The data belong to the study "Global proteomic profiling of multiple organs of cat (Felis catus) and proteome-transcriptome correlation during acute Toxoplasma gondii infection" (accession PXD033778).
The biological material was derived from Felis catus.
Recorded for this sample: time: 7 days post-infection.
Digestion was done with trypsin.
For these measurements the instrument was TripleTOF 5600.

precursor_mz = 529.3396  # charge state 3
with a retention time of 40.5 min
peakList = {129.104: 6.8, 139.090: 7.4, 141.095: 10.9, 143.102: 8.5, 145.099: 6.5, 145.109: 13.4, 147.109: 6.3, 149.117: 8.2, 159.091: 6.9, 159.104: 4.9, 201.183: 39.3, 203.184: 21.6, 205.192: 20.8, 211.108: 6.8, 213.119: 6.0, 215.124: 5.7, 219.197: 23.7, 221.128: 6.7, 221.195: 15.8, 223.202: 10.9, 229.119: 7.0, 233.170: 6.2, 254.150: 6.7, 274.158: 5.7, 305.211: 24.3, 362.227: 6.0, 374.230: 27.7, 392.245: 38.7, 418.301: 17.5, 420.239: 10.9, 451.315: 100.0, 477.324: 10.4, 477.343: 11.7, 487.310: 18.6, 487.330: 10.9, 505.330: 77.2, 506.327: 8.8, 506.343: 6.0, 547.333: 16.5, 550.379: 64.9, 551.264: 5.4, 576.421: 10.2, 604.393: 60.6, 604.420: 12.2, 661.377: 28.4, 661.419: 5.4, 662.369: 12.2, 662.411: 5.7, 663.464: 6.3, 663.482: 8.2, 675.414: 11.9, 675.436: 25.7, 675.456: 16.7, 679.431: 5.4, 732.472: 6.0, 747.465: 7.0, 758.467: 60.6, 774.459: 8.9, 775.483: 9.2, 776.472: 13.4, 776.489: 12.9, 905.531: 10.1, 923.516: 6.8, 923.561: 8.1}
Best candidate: (+304.21)-SLVATFIVK(+304.21) (prob. 99%)
Modifications: an iTRAQ 8-plex tag on the N-terminus and an iTRAQ 8-plex tag on K9
Chemical formula: C61[13C]14H128N16[15N]2O18
Calculated mass: 1585.0064 Da
Precursor mass error: -6.0 ppm
Explained intensity: 48%
Bond coverage: 8 of 8
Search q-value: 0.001
Protein match: PDS5 cohesin associated factor B (PDS5B, A0ABI7ZZU5)
Position in protein: 787-795
Species: Felis catus
Precursor neutral mass: 1584.997 Da
Stretches of unproven order: none
Peak identities:
451.32	y1
550.38	y2
663.46	y3
392.25	b1
505.33	b2
604.39	b3
675.44	b4
776.49	b5
923.56	b6
487.31	b2-H2O
758.47	b5-H2O
905.53	b6-H2O
477.32	a2
305.21	whole tag